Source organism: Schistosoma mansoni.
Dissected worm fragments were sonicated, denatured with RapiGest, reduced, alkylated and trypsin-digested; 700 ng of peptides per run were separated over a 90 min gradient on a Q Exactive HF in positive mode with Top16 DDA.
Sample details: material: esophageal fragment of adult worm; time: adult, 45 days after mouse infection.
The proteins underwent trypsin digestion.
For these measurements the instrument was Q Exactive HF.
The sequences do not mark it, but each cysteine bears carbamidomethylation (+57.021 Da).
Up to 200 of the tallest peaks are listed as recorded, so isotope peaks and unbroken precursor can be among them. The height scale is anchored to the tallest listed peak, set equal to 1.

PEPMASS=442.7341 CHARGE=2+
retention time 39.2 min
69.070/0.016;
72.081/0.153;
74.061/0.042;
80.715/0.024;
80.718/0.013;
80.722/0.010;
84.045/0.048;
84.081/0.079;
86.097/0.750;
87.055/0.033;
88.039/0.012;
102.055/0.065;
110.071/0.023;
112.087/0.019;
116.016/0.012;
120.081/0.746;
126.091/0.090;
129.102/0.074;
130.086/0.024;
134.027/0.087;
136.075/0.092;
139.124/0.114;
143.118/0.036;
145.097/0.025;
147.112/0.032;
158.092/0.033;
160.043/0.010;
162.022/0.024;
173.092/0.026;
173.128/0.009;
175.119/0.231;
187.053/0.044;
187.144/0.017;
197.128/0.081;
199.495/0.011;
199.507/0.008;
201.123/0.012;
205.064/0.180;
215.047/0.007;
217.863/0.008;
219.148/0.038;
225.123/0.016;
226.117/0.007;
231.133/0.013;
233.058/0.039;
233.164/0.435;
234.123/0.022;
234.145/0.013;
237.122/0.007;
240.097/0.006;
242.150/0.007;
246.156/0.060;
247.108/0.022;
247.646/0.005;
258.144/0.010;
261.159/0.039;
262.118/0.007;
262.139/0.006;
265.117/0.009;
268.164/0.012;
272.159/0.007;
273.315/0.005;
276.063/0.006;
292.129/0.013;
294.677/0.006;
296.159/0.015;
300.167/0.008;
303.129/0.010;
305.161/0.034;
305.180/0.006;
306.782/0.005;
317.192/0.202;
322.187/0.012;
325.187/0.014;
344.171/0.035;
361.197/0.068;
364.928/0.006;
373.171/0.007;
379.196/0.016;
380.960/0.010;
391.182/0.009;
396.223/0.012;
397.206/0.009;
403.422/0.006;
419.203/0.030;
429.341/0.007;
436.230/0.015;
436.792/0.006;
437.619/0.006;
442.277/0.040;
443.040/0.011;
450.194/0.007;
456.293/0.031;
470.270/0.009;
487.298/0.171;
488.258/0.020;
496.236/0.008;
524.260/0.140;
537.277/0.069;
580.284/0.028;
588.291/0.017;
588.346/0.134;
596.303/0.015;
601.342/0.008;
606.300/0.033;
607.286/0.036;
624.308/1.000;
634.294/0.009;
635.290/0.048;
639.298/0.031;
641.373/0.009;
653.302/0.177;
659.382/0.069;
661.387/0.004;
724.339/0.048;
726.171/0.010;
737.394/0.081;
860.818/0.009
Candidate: FISTNFR
Confidence: secure
Other candidates: none found
Mods: none; Formula: C41H61N11O11; Intensity explained: 53%; Cleavages seen: 6 of 6; Protein match: Transforming growth factor-beta-induced protein ig-h3 (A0A3Q0KT37); Taxon: Schistosoma mansoni; Neutral mass: 883.454 Da; Order taken from the database: none
Ions assigned:
y1+	175.119
y2+	322.187
y3+	436.230
y4+	537.277
y5+	624.308
y6+	737.394
b2+	261.159
y1-NH3+	158.092
y2-NH3+	305.161
y3-NH3+	419.203
y5-H2O+	606.300
y5-NH3+	607.286
a2+	233.164
IS-CO internal	173.128
IS internal	201.123
NF-CO internal	234.123
NF internal	262.118
STN internal	303.129
STNF internal	450.194
imm T	74.061
imm L/I	86.097
imm N	87.055
imm R-NH3	112.087
imm F	120.081